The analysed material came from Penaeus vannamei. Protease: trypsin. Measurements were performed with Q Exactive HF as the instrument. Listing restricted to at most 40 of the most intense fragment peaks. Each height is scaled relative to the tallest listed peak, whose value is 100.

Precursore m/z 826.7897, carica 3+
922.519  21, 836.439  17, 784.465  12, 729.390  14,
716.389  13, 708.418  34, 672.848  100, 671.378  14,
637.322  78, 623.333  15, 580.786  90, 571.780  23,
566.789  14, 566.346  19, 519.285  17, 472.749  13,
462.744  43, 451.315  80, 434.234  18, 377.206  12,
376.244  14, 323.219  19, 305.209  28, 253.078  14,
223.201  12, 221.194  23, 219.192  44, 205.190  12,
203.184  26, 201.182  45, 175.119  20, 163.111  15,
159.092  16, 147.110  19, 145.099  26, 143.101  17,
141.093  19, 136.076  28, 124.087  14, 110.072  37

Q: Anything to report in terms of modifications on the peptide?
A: Yes, the peptide bears an iTRAQ 8-plex tag on the N-terminus, carbamidomethylation on C5 and an iTRAQ 8-plex tag on K17.

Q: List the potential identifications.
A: [+304.2054]-TQHIC[+57.0215]SELALVDVAADK[+304.2054]
Conf.: 0.99

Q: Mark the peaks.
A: immonium H (110.072), y1+ (451.315), b5++ (472.749), y2+ (566.346), b7-H2O++ (571.780), b7++ (580.786), b8++ (637.322), b3+ (671.378), b9++ (672.848), y4+ (708.418), b10++ (729.390), b4+ (784.465), b12++ (836.439), y6+ (922.519)